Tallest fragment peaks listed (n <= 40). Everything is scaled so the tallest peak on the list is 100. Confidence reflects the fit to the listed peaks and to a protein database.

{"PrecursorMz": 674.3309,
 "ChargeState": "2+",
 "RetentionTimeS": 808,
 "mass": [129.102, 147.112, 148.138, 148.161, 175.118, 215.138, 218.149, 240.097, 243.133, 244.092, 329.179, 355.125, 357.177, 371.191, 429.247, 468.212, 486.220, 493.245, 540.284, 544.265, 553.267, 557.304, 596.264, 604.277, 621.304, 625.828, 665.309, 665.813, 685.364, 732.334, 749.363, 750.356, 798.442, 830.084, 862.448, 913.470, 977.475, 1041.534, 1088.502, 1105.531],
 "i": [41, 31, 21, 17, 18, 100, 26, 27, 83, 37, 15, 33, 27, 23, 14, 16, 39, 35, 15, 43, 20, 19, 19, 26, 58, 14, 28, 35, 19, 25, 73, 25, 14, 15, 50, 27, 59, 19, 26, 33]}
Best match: LEQDLQQM(+15.99)QAK
P(correct): 0.99
Mods: oxidation on M8
Mass error: -2.1 ppm
Cleavages seen: 8 of 10
Source protein: Nucleoprotein TPR (TPR, P12270)
Protein's organism: Homo sapiens
Neutral mass: 1346.647 Da
Annotated peaks: 129.102 y1-H2O; 147.112 y1; 215.138 a2; 218.149 y2; 243.133 b2; 244.092 QD internal; 329.179 y3-NH3; 357.177 QDL internal; 371.191 b3; 429.247 y4-CH4SO; 468.212 b4-H2O; 486.220 b4; 493.245 y4; 544.265 y9-H2O++; 553.267 y9++; 557.304 y5-CH4SO; 604.277 y5-NH3; 621.304 y5; 665.813 p-NH3++; 685.364 y6-CH4SO; 732.334 y6-NH3; 749.363 y6; 862.448 y7; 913.470 y8-CH4SO; 977.475 y8; 1041.534 y9-CH4SO; 1088.502 y9-NH3; 1105.531 y9

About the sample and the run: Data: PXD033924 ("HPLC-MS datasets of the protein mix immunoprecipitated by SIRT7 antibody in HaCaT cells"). The sample comes from Homo sapiens. The sample: strain: HaCaT; material: keratinocyte cell lysate; medium: DMEM with 10% fetal bovine serum. Proteins were subjected to digestion with trypsin. Precursors were fragmented using HCD; instrument: Orbitrap Fusion.